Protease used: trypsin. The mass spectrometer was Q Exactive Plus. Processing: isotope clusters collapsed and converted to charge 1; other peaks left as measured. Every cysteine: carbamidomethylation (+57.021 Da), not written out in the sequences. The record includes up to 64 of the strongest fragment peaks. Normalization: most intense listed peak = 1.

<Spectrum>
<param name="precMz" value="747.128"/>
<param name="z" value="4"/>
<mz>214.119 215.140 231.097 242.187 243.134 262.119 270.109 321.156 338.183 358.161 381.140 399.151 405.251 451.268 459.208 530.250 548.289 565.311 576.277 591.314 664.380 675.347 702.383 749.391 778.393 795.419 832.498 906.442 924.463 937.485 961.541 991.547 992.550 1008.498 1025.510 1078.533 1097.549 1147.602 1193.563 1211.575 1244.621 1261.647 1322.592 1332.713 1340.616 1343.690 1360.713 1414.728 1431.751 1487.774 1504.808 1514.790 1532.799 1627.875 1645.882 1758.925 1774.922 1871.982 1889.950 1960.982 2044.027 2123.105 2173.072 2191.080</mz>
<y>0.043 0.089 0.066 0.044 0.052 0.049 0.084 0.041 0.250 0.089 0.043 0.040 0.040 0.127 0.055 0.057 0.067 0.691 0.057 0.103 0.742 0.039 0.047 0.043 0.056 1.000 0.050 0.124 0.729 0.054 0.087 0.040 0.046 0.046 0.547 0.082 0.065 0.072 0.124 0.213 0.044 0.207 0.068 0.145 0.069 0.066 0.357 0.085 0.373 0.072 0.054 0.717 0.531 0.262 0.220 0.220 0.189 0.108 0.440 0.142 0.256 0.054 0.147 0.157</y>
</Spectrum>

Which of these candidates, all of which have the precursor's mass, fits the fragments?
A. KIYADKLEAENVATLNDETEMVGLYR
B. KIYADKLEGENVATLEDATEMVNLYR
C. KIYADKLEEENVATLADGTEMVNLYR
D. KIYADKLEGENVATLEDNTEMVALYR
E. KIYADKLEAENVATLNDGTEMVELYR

Option B. Matched b and y fragment ions: 8 for A, 24 for B, 14 for C, 17 for D and 8 for E.

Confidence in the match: firm
Ion assignments: 795.419 [y6]; 664.380 [y5]; 924.463 [y7]; 1514.790 [b14-H2O]; 565.311 [y4]; 1025.510 [y8]; 1532.799 [b14]; 1889.950 [b17]; 1431.751 [b13]; 1360.713 [b12]; 1627.875 [b15-H2O]; 2044.027 [b19-H2O]; 338.183 [y2]; 1645.882 [b15]; 1211.575 [y10]; 1261.647 [b11]; 1774.922 [b16]; 2191.080 [b20]; 2173.072 [b20-H2O]; 1332.713 [a12]; 1960.982 [b18]; 451.268 [y3]; 1193.563 [y10-H2O]; 591.314 [b5]; 215.140 [internal-TL]; 358.161 [internal-LED]; 961.541 [b8]; 1414.728 [b13-NH3]; 1078.533 [y9-H2O]; 1147.602 [b10]; 1340.616 [y11]; 548.289 [y4-NH3]; 231.097 [internal-TE]; 1343.690 [b12-NH3]; 778.393 [y6-NH3]; 459.208 [internal-TLED]; 1504.808 [a14]; 243.134 [internal-LE]; 832.498 [b7]; 702.383 [b6-NH3]; 242.187 [b2]; 1244.621 [b11-NH3]; 214.119 [internal-NV]; 321.156 [y2-NH3]; 405.251 [b3]